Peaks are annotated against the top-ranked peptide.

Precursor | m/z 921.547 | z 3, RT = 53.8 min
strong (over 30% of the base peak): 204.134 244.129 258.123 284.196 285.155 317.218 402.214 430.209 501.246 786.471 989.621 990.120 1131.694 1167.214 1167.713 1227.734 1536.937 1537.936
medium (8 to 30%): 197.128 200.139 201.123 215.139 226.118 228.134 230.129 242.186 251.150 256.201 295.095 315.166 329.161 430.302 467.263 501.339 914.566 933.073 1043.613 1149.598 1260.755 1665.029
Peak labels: [(204.134, "y2"), (317.218, "y3"), (430.302, "y4"), (501.339, "y5"), (786.471, "y8"), (914.566, "y9"), (1043.613, "y10"), (1227.734, "y12"), (1536.937, "y15"), (1665.029, "y16"), (933.073, "y18(2+)"), (989.621, "y19(2+)"), (1131.694, "y22(2+)"), (1167.214, "y23(2+)"), (244.129, "b3"), (430.209, "b4"), (501.246, "b5"), (226.118, "b3-18"), (402.214, "a4"), (197.128, "int(PV)"), (200.139, "int(NI-28)"), (201.123, "int(LS)"), (228.134, "int(NI)"), (230.129, "int(AW-28)"), (242.186, "int(IK)"), (258.123, "int(AW)"), (284.196, "int(VIA)"), (285.155, "int(GNI)"), (315.166, "int(EKG)"), (329.161, "int(AAW)"), (990.120, "y19(2+) 13C"), (1167.713, "y23(2+) 13C"), (1537.936, "y15 13C")]
Interpretation: TAAWAGNILSIKPVIAIEKGEVAILGK
Certainty: secure
Modifications: none; Calculated monoisotopic mass: 2761.6106 Da; Bonds covered: 15 of 26; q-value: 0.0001; Order not fixed by the main ion series: T1-A3, G6-I8, S10-I11, P13-I15, A16-I17, G20-V22, G26-K27

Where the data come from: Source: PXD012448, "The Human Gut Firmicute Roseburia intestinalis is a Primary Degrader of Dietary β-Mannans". Sample: Roseburia intestinalis L1-82. Experimental condition: strain: L1-82; genome: PRJNA30005; medium: YCFA with 0.5% glucose; time: mid-exponential phase. Peptides were produced with trypsin as the protease. Data were collected with HCD fragmentation on Q Exactive.